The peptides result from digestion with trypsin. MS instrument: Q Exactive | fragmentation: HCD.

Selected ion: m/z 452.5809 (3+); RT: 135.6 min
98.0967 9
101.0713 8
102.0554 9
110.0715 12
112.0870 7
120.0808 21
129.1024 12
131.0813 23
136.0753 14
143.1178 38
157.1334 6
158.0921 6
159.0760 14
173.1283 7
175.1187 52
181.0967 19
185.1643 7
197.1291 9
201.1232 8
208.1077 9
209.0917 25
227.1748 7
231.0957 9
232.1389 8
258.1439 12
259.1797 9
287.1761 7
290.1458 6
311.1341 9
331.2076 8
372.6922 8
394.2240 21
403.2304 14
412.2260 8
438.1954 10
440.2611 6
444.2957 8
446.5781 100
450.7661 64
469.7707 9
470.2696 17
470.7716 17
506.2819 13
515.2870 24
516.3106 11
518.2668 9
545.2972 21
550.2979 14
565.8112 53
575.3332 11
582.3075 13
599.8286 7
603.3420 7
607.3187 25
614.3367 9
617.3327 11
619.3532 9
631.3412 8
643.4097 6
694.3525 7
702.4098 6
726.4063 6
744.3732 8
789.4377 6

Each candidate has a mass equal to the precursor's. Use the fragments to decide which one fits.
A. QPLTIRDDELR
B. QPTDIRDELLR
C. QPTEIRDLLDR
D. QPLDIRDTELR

QPTEIRDLLDR, listed as C. Per candidate, the matched b and y ions number 3 for A, 4 for B, 10 for C and 3 for D.

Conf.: confident
Peak labels: 101.0713 (a1); 102.0554 (imm. E); 112.0870 (imm. R-NH3); 158.0921 (y1-NH3); 175.1187 (y1); 208.1077 (b2-H2O); 209.0917 (b2-NH3); 227.1748 (int(LL)); 231.0957 (int(TE)); 290.1458 (y2); 394.2240 (y6++); 403.2304 (y3); 438.1954 (b4-H2O); 446.5781 (precursor-H2O+++); 450.7661 (y7++); 506.2819 (y8-H2O++); 515.2870 (y8++); 516.3106 (y4); 565.8112 (y9++); 582.3075 (b10-H2O++); 614.3367 (y10++); 631.3412 (y5)